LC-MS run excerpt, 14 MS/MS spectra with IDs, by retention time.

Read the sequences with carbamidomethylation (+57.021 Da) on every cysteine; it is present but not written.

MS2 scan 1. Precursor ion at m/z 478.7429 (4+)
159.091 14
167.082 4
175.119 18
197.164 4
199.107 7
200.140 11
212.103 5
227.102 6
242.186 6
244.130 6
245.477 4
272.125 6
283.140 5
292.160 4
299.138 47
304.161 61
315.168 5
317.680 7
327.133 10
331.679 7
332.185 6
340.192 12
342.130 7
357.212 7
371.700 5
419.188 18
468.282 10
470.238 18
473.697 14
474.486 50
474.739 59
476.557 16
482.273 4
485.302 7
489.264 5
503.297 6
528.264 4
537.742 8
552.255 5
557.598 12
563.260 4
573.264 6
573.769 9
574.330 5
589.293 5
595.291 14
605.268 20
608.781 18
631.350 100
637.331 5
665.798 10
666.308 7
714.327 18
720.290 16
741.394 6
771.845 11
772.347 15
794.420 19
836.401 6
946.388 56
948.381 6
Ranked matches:
#1 KIKDPNAAKPEDWDER | 99%
Source protein: Calreticulin (H671_3g9525, G3HCX8)
Matched peaks:
304.161 y_2
474.739 prec-NH3^4+i
946.388 y_7
474.486 prec-NH3^4
605.268 y_4
714.327 y_12^2
608.781 y_10^2
175.119 y_1
419.188 y_3
720.290 y_5
476.557 y_12^3
772.347 y_13^2+i
473.697 y_7^2
595.291 y_15^3
159.091 imm W
557.598 y_14^3
340.192 b_6-NH3^2
771.845 y_13^2
200.140 internal AK
468.282 b_4-NH3
665.798 y_11^2
537.742 y_8^2
342.130 internal PED
199.107 internal PE-CO
485.302 b_4
357.212 internal IKD
573.264 y_9^2
244.130 internal KD
242.186 b_2
227.102 internal PE
212.103 internal PN
283.140 internal PNA
482.273 internal PNAAK

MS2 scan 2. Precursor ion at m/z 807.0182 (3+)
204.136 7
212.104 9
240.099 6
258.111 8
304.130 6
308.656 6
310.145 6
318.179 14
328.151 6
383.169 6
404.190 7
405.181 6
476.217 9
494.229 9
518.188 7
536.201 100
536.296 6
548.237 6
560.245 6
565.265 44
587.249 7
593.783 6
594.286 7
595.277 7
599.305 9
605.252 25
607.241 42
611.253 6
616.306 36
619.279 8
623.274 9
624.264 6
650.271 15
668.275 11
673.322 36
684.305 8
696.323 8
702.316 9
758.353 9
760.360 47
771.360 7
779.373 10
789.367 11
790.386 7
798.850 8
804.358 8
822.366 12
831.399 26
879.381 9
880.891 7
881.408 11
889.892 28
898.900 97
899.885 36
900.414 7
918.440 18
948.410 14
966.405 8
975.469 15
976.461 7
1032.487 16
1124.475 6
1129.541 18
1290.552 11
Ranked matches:
#1 TSSFAEPGGGGGGGGGGPGGSASGPGGSGGGK | 90%
Source protein: Glycogen synthase kinase-3 alpha isoform X2 (Gsk3a, A0A9J7H545)
Matched peaks:
898.900 y_26^2
760.360 y_10
565.265 y_15^2
616.306 y_8
673.322 y_9
889.892 y_26-H2O^2
831.399 y_11
605.252 b_6-H2O
1129.541 y_15
918.440 y_12
1032.487 y_14
975.469 y_13
948.410 b_11
318.179 y_4
1290.552 b_17
476.217 b_5-H2O
494.229 b_5
623.274 b_6
212.104 internal PGG
702.316 b_7-H2O
258.111 b_3-H2O
900.414 y_12-H2O
594.286 y_16^2+i
595.277 a_6
204.136 y_2
593.783 y_16^2
308.656 y_8^2
405.181 b_4-H2O
383.169 internal PGGGGG

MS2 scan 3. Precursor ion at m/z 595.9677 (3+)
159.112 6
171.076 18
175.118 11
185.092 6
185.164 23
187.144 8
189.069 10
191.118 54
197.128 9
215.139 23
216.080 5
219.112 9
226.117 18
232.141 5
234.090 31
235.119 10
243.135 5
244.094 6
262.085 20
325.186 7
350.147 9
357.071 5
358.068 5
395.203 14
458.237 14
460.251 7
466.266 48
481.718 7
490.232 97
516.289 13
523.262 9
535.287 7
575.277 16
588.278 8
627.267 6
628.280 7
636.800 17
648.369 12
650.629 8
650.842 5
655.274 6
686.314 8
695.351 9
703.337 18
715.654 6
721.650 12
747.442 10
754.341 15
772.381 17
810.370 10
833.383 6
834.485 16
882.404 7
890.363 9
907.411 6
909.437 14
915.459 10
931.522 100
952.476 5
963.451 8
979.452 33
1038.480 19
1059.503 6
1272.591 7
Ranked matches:
#1 ELNELKDQIQDVEGR | 90%
Matched peaks:
215.139 a_2
703.337 y_6
772.381 y_13^2
575.277 y_5
175.118 y_1
686.314 y_6-NH3
460.251 y_4
1059.503 y_9
650.842 y_11^2
232.141 y_2
952.476 b_8-H2O
243.135 b_2
Likely interfering peptide: AFPDHFTYEPHEVDATQGYR/4 at m/z 595.77, with b_2 219.112, y_3 395.203, y_4 523.262, y_7 810.370, y_8 909.437, y_9 1038.480, y_11 1272.591

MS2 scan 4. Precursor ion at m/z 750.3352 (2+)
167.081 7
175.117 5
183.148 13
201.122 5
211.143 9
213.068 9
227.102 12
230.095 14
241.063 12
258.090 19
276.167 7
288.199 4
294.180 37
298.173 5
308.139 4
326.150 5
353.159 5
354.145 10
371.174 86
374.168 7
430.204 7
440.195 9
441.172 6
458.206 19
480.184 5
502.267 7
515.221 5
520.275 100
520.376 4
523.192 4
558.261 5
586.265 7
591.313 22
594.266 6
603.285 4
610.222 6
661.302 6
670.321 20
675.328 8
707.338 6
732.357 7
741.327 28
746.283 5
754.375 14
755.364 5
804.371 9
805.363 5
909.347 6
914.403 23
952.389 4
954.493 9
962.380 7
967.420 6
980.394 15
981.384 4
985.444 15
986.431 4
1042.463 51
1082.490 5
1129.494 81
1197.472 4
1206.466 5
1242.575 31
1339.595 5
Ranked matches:
#1 CPLSGACYAPEFK | 99%
Source protein: Coatomer subunit alpha (Copa, G3H7Y0)
Matched peaks:
520.275 y_4
371.174 b_3
1129.494 y_10
1042.463 y_9
294.180 y_2
1242.575 y_11
741.327 prec-H2O^2
914.403 y_7
591.313 y_5
670.321 y_12^2
258.090 b_2
458.206 b_4
980.394 b_9
985.444 y_8
754.375 y_6
230.095 a_2
183.148 internal PL-CO
227.102 internal PE
440.195 b_4-H2O
211.143 internal PL
374.168 internal PEF
962.380 b_9-H2O
586.265 b_6
502.267 y_4-H2O
298.173 internal PLS
201.122 internal LS
353.159 b_3-H2O
515.221 b_5

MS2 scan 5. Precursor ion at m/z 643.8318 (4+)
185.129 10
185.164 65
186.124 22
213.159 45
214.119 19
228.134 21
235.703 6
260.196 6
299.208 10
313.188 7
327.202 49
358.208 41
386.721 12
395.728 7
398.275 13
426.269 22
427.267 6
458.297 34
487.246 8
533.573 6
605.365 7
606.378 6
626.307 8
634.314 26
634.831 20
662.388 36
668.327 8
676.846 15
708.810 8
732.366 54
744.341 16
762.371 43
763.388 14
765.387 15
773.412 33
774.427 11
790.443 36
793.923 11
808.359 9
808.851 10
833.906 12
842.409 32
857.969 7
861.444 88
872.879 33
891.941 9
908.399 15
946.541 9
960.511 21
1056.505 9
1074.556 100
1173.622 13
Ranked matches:
#1 VGAVDADKHQSLGGQYGVQGFPTIK | 90%
Source protein: Protein disulfide-isomerase A6 (Pdia6, A0A8C2MCQ6)
Matched peaks:
732.366 b_15^2
327.202 b_4
790.443 y_7
662.388 y_6
458.297 y_4
773.412 y_7-NH3
842.409 b_17^2
228.134 b_3
386.721 y_7-H2O^2
299.208 a_4
891.941 b_18^2
946.541 y_9
395.728 y_7^2
605.365 y_5
260.196 y_2
Likely interfering peptide: IVNVVQFEPNK/2 at m/z 643.86, with b_2 213.159, y_3 358.208, b_4 426.269, y_7 861.444, y_8 960.511, y_9 1074.556, y_10 1173.622

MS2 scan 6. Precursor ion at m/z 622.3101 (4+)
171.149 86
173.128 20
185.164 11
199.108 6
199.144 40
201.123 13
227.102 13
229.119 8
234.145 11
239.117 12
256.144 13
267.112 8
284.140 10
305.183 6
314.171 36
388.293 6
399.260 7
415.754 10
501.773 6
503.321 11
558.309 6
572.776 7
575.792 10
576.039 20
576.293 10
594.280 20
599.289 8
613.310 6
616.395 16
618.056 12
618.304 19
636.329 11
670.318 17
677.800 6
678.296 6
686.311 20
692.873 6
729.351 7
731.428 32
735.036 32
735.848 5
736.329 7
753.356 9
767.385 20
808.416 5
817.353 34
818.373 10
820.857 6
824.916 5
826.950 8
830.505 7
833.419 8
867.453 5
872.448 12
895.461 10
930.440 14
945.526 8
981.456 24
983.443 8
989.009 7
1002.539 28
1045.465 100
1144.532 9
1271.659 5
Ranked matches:
#1 WPPEDETSKTEALGDVDLDLKK | 99%
Source protein: LIM domain and actin binding 1 (Lima1, G3HX69)
Matched peaks:
314.171 internal EAL
735.036 y_20^3
731.428 y_6
1002.539 y_9
576.039 y_21^4+i
686.311 b_12^2
767.385 y_21^3
618.304 prec-NH3^4+i
616.395 y_5
256.144 a_2
618.056 prec-NH3^4
503.321 y_4
415.754 y_7^2
284.140 b_2
576.293 y_21^4+2i
575.792 y_21^4
945.526 y_8
983.443 b_18-H2O^2
989.009 y_18^2
830.505 y_7
558.309 y_10^2
388.293 y_3
501.773 y_9^2
678.296 b_12-NH3^2+i
677.800 b_12-NH3^2

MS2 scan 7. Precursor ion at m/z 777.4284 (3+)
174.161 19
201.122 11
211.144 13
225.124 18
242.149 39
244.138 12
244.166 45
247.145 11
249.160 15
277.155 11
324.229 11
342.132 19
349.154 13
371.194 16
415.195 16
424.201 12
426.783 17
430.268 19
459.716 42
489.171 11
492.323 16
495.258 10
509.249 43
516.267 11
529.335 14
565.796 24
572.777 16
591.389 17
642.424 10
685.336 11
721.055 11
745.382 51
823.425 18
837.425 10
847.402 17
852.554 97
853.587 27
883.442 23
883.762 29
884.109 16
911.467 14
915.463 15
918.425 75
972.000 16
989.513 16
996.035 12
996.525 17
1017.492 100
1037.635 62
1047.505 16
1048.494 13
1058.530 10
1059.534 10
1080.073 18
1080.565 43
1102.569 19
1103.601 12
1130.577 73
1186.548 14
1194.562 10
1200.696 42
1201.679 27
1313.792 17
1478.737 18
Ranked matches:
#1 SRPSSTSSGAVLYGQPLLVSVPK | 99%
Matched peaks:
1017.492 b_11
852.554 y_8
918.425 b_10
1130.577 b_12
1037.635 y_10
244.166 y_2
509.249 b_11^2
459.716 b_10^2
1200.696 y_11
565.796 b_12^2
430.268 y_4
1478.737 b_15
426.783 y_8^2
847.402 b_9
1313.792 y_12
415.195 b_9-H2O^2
249.160 internal LY-CO
529.335 y_5
211.144 internal PL
424.201 b_9^2
244.138 b_2
324.229 internal PLL
277.155 internal LY
685.336 b_7-H2O
642.424 y_6

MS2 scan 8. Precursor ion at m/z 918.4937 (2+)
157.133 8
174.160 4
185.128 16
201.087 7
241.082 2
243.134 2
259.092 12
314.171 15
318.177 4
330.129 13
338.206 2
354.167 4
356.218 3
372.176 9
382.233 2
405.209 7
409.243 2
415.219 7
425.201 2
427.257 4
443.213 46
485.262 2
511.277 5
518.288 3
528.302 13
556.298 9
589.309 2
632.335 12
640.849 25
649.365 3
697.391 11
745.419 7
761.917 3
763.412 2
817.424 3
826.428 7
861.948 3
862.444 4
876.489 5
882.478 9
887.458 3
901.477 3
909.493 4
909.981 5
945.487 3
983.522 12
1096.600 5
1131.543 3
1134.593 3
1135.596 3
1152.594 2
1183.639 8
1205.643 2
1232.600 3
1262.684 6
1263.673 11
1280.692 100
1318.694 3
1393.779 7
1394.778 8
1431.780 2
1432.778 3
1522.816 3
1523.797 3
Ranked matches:
#1 LAEELPSLTHLNLSGNK | 99%
Source protein: Acidic leucine-rich nuclear phosphoprotein 32 family member (Anp32b, A0A8C2LFU1)
Matched peaks:
1280.692 y_12
443.213 b_4
640.849 y_12^2
185.128 b_2
314.171 b_3
330.129 internal AEE
528.302 a_5
259.092 internal EE
983.522 y_9
632.335 y_6
1263.673 y_12-NH3
697.391 y_13^2
882.478 y_8
556.298 b_5
372.176 internal EEL
157.133 a_2
1394.778 y_13+i
1183.639 y_11
745.419 y_7
201.087 internal AE
1393.779 y_13
415.219 a_4
826.428 y_15^2
405.209 y_4
1262.684 y_12-H2O
909.981 prec-NH3^2
1096.600 y_10
862.444 y_16^2+i
354.167 internal EEL-H2O
909.493 prec-H2O^2
318.177 y_3
518.288 y_5
1522.816 y_14
817.424 y_15-H2O^2
761.917 y_14^2
649.365 internal PSLTHL
861.948 y_16^2
1318.694 b_12
1432.778 b_13+i
1431.780 b_13
425.201 b_4-H2O
243.134 internal EL
241.082 internal EE-H2O

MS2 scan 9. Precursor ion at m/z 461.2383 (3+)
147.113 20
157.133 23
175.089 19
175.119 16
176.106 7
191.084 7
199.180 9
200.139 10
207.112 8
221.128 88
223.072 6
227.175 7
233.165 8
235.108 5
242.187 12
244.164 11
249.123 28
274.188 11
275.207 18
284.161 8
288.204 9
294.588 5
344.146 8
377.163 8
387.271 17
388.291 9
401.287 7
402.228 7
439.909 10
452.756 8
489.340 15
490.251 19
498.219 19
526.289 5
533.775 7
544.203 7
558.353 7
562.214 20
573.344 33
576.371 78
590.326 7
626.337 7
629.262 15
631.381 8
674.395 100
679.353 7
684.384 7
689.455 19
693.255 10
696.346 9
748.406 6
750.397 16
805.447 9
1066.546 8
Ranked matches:
#1 MALDDM(+15.99)ISTLKK | 90%
#2 M(+15.99)ALDDMISTLKK | 5%
Source protein: T-complex protein 1 subunit gamma (Cct3, G3HG83)
Matched peaks for the leading candidate:
576.371 y_5
147.113 y_1
689.455 y_6
175.089 a_2
275.207 y_2
629.262 b_6-CH4SO
489.340 y_4
439.909 prec-CH4SO^3
693.255 b_6
388.291 y_3
1066.546 y_9
344.146 internal LDD
533.775 y_9^2

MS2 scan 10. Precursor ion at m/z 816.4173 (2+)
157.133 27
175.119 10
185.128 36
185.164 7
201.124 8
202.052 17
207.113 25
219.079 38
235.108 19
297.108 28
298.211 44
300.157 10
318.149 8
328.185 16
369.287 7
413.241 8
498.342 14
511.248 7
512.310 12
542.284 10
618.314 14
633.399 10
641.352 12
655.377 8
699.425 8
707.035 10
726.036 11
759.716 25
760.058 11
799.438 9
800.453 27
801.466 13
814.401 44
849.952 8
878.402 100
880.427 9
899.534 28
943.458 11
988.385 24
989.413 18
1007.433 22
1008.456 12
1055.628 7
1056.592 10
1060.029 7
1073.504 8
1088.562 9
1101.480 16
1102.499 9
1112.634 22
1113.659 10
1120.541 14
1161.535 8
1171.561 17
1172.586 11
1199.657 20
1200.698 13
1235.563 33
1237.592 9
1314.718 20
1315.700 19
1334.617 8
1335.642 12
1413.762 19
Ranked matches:
#1 AM(+15.99)VDSGGVVTSNPLRI | 90%
Source protein: Very long-chain specific acyl-CoA dehydrogenase, mitochondrial (Acadvl, G3GYA2)
Matched peaks:
219.079 b_2
899.534 y_8
800.453 y_7
1112.634 y_11
1314.718 y_13
1199.657 y_12
1413.762 y_14
498.342 y_4
318.149 b_3
699.425 y_6
1055.628 y_10

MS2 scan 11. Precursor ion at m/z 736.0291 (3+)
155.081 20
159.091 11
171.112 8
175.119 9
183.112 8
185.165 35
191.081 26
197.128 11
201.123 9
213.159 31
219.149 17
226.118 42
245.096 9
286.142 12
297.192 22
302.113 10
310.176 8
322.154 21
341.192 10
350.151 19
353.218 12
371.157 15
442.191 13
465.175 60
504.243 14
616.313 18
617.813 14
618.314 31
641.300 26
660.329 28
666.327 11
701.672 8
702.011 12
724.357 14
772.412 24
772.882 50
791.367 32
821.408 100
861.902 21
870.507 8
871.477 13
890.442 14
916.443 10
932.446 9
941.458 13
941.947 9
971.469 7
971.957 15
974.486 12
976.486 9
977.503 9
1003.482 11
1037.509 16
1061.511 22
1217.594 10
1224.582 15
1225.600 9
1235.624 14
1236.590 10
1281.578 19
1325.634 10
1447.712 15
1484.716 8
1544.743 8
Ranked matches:
#1 VIISAPSADAPM(+15.99)FVMGVNQDK | 90%
Matched peaks:
185.165 a_2
791.367 y_7
213.159 b_2
660.329 y_6
641.300 y_11^2
322.154 y_6-NH3^2
861.902 y_16^2
1281.578 y_11
1037.509 y_9
371.157 internal PSAD
890.442 y_8
504.243 y_4
442.191 internal PSADA
1217.594 y_11-CH4SO

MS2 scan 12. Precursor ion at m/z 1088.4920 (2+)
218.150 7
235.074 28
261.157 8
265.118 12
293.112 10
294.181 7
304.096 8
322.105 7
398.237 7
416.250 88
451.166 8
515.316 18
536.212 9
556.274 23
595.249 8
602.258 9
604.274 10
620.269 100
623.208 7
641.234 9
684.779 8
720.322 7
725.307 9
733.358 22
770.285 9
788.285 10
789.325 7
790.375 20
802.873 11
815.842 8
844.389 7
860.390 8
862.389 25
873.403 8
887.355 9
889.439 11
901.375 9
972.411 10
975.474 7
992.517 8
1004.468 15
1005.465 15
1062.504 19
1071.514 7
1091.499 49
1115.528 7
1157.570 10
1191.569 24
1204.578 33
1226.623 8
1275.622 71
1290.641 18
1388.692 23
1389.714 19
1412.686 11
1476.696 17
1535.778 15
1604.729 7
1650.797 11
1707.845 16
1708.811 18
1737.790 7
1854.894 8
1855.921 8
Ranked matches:
#1 M(+15.99)SSFGDFIALSDVCDVPTAK | 99%
Source protein: Bifunctional purine biosynthesis protein ATIC (Atic, G3I1V4)
Matched peaks:
416.250 y_4
1275.622 y_12
1091.499 y_10
1204.578 y_11
235.074 b_2
1388.692 y_13
790.375 y_7
515.316 y_5
1707.845 y_16
1005.465 y_9+i
1535.778 y_14
1004.468 y_9
889.439 y_8
1650.797 y_15
788.285 b_7
972.411 b_9
901.375 b_8
770.285 b_7-H2O
304.096 b_3-H2O
1854.894 y_17
451.166 b_4-H2O
623.208 b_6-H2O
398.237 y_4-H2O
322.105 b_3
218.150 y_2
Likely interfering peptide: EYFGGFGEVESIELPM(+15.99)DNK/2 at m/z 1088.99, with y_2 261.157, b_2 293.112, y_5 620.269, y_6 733.358, y_7 862.389, b_8 887.355, y_8 975.474, y_9 1062.504, y_16 1737.790

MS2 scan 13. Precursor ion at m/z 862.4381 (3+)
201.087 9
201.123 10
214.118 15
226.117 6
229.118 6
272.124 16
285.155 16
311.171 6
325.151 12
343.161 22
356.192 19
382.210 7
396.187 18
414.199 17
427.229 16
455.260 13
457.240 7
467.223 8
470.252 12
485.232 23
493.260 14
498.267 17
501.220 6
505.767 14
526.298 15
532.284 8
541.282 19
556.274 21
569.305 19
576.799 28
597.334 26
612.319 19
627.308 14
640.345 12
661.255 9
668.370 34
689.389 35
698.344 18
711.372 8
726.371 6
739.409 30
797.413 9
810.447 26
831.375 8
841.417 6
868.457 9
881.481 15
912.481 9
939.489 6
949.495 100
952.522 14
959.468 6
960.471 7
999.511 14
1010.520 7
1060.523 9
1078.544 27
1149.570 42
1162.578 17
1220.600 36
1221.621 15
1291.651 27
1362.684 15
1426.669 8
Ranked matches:
#1 EAAAAAAAAVAAAAAAAAAAEPYPVSGTTK | 99%
Source protein: RNA demethylase ALKBH5 (Alkbh5, A0A8C2LLG2)
Matched peaks:
949.495 y_9
1149.570 y_11
1220.600 y_12
689.389 y_7
1078.544 y_10
1291.651 y_13
485.232 b_6
343.161 b_4
556.274 b_7
396.187 b_5-H2O
698.344 b_9
414.199 b_5
285.155 internal AAAA
272.124 b_3
214.118 internal AAA
1362.684 y_14
627.308 b_8
493.260 y_5
325.151 b_4-H2O
797.413 b_10
868.457 b_11
201.087 b_2
1060.523 y_10-H2O
467.223 b_6-H2O
457.240 a_6
1010.520 b_13
939.489 b_12

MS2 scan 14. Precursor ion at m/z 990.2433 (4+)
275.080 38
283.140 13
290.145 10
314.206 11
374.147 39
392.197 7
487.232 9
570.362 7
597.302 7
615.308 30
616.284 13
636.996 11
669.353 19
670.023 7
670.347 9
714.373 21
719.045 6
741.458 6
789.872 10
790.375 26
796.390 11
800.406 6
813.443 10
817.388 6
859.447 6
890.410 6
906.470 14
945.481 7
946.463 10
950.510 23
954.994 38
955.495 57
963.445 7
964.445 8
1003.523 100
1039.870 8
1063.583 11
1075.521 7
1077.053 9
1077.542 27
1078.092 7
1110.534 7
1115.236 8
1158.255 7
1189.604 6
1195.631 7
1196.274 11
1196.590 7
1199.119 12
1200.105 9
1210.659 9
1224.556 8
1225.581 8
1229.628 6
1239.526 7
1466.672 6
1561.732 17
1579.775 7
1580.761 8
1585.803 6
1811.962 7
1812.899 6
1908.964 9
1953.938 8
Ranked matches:
#1 NCVIELNFGQKEEPFFPPPEEFVFIHVVPVEDR | 99%
Matched peaks:
1003.523 y_17^2
955.495 y_16^2+i
374.147 b_3
275.080 b_2
954.994 y_16^2
615.308 y_5
950.510 y_8
714.373 y_6
669.353 y_17^3
1561.732 b_13
906.470 y_15^2
616.284 b_5
1199.119 y_20^2
636.996 y_16^3
1063.583 y_9
813.443 y_7
290.145 y_2
1908.964 y_16
487.232 b_4
1077.053 y_18^2
1210.659 y_10
1115.236 b_28^3
1811.962 y_15
392.197 internal PFF
597.302 y_5-H2O

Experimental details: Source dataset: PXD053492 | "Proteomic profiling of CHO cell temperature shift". The sample was sourced from Cricetulus griseus. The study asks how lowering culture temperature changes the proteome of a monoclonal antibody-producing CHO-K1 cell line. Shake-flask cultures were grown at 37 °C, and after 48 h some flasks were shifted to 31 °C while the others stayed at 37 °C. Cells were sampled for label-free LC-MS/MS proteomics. Sample details: strain: CHO-K1 (monoclonal antibody producing); material: cells; medium: SFM-II; treatment: 37 °C (no shift). The proteins were cleaved with trypsin. Recorded with HCD fragmentation (instrument: Orbitrap Eclipse).